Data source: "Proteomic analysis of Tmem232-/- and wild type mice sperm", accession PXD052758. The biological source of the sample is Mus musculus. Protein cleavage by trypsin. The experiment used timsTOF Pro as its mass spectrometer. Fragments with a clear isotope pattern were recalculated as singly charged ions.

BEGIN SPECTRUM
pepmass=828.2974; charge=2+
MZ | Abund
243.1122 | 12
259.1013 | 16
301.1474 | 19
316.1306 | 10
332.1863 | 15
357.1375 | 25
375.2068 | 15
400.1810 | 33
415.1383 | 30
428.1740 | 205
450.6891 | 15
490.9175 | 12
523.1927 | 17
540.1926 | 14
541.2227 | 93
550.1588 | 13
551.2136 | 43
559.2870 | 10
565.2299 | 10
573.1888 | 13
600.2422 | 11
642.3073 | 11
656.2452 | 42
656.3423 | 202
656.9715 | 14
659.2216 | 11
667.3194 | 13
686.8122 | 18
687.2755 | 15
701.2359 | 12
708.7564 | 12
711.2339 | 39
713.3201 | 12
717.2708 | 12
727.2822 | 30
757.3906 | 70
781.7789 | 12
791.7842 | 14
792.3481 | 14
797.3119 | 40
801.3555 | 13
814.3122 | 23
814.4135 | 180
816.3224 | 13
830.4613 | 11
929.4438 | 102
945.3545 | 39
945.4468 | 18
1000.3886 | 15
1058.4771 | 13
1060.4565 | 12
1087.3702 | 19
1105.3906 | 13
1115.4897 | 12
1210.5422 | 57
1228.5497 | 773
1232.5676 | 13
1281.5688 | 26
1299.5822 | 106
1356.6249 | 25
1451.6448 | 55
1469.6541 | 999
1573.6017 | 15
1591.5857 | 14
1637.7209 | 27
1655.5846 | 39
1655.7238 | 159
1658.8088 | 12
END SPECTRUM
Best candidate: GKDPC[Carbamidomethyl]EEEC[Carbamidomethyl]P[Oxidation]GSSMG
Match confidence: tentative
Other possibilities: GKDPC[Carbamidomethyl]EEEC[Carbamidomethyl]PGSSM[Oxidation]G (doubtful)
Neutral mass: 1654.580 Da
Peak identities under the best match:
551.21 → y6
711.23 → y7
1655.58 → precursor
945.35 → b8
301.15 → b3
1087.37 → b9-H2O
687.28 → b6
1105.39 → b9
816.32 → b7
781.78 → b14-H2O++